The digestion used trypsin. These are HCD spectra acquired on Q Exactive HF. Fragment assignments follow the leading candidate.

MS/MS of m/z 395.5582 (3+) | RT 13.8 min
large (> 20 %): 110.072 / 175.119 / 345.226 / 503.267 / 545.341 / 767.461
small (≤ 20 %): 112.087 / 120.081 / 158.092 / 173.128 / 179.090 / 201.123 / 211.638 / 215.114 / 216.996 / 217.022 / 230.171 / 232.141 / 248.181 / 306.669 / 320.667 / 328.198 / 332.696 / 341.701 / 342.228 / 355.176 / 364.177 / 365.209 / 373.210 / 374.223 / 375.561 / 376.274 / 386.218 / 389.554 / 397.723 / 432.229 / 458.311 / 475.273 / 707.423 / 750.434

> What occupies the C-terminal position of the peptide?
Arginine (R).

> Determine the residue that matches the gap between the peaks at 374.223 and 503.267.
gap=129.044; residue=glutamate (E); residue mass=129.043

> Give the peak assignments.
175.119	y1+
232.141	y2+
345.226	y3+
458.311	y4+
545.341	y5+
341.701	y6++
374.223	b2+
503.267	b3+
320.667	b4++
364.177	b5++
158.092	y1-NH3+
215.114	y2-NH3+
328.198	y3-NH3+
332.696	y6-H2O++
355.176	b5-H2O++
475.273	a3+
389.554	precursor-H2O+++
173.128	int. SI-CO
201.123	int. SI
110.072	Imm-H
112.087	Imm-R-NH3
230.171	whole tag

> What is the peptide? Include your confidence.
[+229.1629]-SGEHSIIGR, 99%

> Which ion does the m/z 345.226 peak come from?
m/z 345.226 = y3+; the last 3 residues (IGR), charge 1+.

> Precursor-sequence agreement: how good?
The calculated m/z comes out at 395.5577, for an error of +1.3 ppm.

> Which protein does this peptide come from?
Superoxide dismutase [Cu-Zn] (Sod1, P07632), residues 108 to 116 (shared; other genes: 1).

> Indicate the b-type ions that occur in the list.
b2, b3, b4 and b5.